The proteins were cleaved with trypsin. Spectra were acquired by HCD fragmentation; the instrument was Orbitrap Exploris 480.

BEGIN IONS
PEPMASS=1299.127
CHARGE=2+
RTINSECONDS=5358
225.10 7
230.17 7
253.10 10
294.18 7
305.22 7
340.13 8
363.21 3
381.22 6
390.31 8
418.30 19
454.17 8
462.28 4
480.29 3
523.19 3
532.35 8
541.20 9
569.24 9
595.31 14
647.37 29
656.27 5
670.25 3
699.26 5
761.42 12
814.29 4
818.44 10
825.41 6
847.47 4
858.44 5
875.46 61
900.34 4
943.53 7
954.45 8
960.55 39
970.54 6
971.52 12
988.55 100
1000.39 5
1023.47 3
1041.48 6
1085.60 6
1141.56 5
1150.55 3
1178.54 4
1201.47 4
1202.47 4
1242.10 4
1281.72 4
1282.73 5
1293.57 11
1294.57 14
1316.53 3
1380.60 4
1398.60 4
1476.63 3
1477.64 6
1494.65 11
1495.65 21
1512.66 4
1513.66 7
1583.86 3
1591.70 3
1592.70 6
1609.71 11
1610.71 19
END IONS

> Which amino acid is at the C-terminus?
P, that is, proline.

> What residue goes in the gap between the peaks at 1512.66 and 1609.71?
The difference is 97.05, which corresponds to proline (P), residue mass 97.05.

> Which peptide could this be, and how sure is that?
  (tmtpro)-LNDNGGLPPVSVDTEESHDSNP, confident, 99%

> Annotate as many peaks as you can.
y5	569.24
y6	656.27
y12	1316.53
y14	1512.66
y15	1609.71
b1	418.30
b2	532.35
b3	647.37
b4	761.42
b5	818.44
b6	875.46
b7	988.55
b8	1085.60
b10	1281.72
y14-H2O	1494.65
y15-H2O	1591.70
b6-NH3	858.44
b7-H2O	970.54
b7-NH3	971.52
a1	390.31
a6	847.47
a7	960.55
internal SH	225.10
internal HD	253.10
internal PPV	294.18
internal SHD	340.13
internal PPVS	381.22
internal HDSN	454.17
internal PPVSV	480.29
internal PPVSVD	595.31
tag ion	305.22
b10 13C	1282.73
y15 13C	1610.71

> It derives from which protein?
Neuronal-specific septin-3 (Septin3, Q9Z1S5), residues 329 to 350.

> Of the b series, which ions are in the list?
b1, b2, b3, b4, b5, b6, b7, b8 and b10.